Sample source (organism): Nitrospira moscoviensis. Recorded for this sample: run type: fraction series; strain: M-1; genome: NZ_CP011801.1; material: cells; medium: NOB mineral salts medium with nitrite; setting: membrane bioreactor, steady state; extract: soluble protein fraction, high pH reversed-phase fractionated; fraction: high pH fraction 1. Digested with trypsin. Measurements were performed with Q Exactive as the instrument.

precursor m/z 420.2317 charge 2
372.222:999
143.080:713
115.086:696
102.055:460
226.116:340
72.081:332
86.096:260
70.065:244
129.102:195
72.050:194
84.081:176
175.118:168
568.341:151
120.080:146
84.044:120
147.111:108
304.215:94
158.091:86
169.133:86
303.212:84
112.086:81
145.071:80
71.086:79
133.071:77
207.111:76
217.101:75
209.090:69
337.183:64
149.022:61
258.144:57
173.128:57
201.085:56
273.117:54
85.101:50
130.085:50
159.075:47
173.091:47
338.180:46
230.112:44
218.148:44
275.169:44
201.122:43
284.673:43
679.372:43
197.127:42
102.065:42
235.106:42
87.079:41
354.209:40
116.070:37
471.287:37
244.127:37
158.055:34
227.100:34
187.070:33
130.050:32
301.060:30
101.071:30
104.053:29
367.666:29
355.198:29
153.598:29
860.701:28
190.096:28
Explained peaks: 70.065 imm P | 72.081 imm V | 84.044 imm E-18 | 84.081 imm K-17 | 101.071 imm Q | 102.055 imm E | 115.086 a2 | 129.102 y1-18 | 130.085 y1-17 | 143.080 b2 | 147.111 y1 | 169.133 internal PV-28 | 173.091 internal AE-28 | 197.127 internal PV | 201.085 internal AE | 209.090 internal EP-18 | 226.116 internal PQ | 227.100 internal EP | 244.127 a3 | 258.144 y2-17 | 275.169 y2 | 284.673 y5^2 | 354.209 y3-18 | 355.198 y3-17 | 372.222 y3 | 471.287 y4 | 568.341 y5 | 679.372 y6-18
Putative IDs: {"AAEPVPQK": "99%"}
Elemental formula: C37H62N10O12 | Monoisotopic mass: 838.4549 Da | Matched intensity: 68% | Organism: Nitrospira moscoviensis | Measured neutral mass: 838.449 Da | Stretches of unproven order: none